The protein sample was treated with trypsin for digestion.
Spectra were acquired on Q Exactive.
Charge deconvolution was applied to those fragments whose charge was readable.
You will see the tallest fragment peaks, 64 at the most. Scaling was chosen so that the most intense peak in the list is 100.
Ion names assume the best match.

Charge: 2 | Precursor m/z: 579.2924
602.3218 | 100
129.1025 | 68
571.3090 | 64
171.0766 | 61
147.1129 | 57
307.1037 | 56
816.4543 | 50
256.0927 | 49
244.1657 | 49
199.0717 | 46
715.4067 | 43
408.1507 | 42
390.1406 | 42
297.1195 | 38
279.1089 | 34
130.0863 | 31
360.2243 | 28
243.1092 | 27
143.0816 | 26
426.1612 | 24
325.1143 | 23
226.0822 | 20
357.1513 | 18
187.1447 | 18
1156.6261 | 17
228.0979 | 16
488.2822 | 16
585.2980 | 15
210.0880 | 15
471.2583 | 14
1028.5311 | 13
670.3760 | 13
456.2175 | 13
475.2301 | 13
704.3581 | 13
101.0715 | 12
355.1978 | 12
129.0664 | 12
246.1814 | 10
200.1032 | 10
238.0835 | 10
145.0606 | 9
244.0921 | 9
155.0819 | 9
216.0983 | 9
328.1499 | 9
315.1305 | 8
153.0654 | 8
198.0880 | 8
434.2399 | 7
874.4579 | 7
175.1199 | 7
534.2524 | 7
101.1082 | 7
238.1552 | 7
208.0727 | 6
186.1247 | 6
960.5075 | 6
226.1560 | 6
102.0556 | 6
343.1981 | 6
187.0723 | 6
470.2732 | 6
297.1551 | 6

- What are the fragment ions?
  147.1129 → y1+
244.1657 → y2+
571.3090 → y5+
670.3760 → y6+
129.0664 → b2+
216.0983 → b3+
129.1025 → y1-H2O+
130.0863 → y1-NH3+
226.1560 → y2-H2O+
355.1978 → y3-H2O+
198.0880 → b3-H2O+
101.0715 → a2+
101.1082 → imm(K)
102.0556 → imm(E)

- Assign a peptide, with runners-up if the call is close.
  1. AGSGSQVPTEPK (confidence 0.99)

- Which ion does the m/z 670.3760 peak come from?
  The peak at m/z 670.3760 is the ion y6+, which here means the last 6 residues (VPTEPK), charge 1+.

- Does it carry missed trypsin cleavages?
  No.

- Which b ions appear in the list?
  b2 and b3.